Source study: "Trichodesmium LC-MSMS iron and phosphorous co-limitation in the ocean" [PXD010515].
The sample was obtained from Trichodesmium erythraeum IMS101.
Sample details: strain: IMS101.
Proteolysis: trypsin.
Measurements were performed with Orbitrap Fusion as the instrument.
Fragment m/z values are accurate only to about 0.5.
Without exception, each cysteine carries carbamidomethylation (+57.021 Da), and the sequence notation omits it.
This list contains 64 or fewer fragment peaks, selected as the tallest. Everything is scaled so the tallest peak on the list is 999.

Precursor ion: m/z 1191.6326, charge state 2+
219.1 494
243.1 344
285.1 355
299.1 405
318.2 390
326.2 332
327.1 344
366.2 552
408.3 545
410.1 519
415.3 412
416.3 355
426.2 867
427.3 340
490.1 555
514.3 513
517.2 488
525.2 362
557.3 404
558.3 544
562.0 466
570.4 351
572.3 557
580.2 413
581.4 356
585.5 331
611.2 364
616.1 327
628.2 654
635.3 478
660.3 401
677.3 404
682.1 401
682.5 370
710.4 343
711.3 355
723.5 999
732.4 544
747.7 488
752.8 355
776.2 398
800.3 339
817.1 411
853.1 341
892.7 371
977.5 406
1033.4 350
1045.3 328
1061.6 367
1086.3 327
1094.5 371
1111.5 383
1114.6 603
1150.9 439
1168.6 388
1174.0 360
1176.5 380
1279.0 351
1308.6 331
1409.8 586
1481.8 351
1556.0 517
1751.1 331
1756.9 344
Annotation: 426.2 (y4); 723.5 (y7); 1308.6 (y12); 1409.8 (y13); 408.3 (y4-H2O); 427.3 (y4 M+1)
Peptide call: LAYSNPDLVTEELVDILAGPPR
Reliability: weak
Neutral mass: 2381.251 Da